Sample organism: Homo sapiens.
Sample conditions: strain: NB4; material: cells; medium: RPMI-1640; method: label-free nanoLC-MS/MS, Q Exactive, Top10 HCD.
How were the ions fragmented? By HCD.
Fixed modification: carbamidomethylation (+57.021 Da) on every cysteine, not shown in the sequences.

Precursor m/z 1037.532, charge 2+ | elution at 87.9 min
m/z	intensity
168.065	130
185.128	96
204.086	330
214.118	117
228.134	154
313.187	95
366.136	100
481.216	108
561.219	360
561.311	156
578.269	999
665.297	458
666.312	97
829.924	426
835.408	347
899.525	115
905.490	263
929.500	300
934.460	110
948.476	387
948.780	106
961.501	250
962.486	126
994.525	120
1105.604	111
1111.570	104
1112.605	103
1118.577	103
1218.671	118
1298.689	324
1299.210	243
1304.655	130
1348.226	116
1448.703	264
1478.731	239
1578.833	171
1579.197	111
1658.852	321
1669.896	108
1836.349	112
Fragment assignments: b2 (185.128), y5 (481.216), y6 (578.269), y7 (665.297), y18^2 (829.924), y9 (835.408), y10 (948.476), y12 (1118.577), y14 (1304.655), y16 (1448.703), y18 (1658.852)
Suggested sequence: AIGSSPLGSGEGLLGLSPGPNGH (prob. 0.90)
PTMs: none
Calculated monoisotopic mass: 2073.0491 Da
Bonds covered: 10 of 22
Protein match: Ribonucleoprotein PTB-binding 1 (RAVER1, Q8IY67)
Organism: Homo sapiens
Precursor neutral mass: 2073.049 Da